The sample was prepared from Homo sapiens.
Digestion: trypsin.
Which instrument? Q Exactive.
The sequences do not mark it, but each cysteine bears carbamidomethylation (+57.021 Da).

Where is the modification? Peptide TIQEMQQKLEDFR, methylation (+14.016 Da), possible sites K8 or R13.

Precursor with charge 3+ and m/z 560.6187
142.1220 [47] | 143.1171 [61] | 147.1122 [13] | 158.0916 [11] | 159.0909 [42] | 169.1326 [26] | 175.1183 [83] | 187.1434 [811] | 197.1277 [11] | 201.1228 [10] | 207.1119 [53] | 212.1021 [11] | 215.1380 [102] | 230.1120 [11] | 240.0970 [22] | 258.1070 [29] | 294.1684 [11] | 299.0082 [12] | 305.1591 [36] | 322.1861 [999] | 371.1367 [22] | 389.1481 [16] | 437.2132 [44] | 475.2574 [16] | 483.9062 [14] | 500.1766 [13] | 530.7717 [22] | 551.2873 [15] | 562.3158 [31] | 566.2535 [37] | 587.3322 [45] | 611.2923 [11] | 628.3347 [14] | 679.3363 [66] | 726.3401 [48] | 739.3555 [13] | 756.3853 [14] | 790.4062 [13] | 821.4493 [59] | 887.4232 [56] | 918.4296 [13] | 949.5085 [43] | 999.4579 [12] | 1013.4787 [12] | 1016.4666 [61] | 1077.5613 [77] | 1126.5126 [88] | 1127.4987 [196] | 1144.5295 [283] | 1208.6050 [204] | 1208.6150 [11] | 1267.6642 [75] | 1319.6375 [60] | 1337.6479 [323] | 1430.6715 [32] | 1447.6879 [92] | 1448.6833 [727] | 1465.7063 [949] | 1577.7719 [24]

The site of modification is K8; the peptide is TIQEMQQK[Methyl]LEDFR. The observation of y1 at 175.1183, y2 at 322.1861 and y5 at 679.3363 is consistent with K8 and inconsistent with R13.

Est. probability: 90%
Assigned peaks: 158.0916 y1-NH3, 175.1183 y1, 187.1434 a2, 197.1277 b2-H2O, 215.1380 b2, 230.1120 int(QE-CO), 240.0970 int(QE-H2O), 258.1070 int(QE), 305.1591 y2-NH3, 322.1861 y2, 371.1367 int(QEM-H2O), 389.1481 int(QEM), 437.2132 y3, 475.2574 y7^2+, 530.7717 y8-NH3^2+, 566.2535 y4, 679.3363 y5, 821.4493 y6, 949.5085 y7, 1077.5613 y8, 1208.6050 y9, 1319.6375 y10-H2O, 1337.6479 y10, 1447.6879 y11-H2O, 1448.6833 y11-NH3, 1465.7063 y11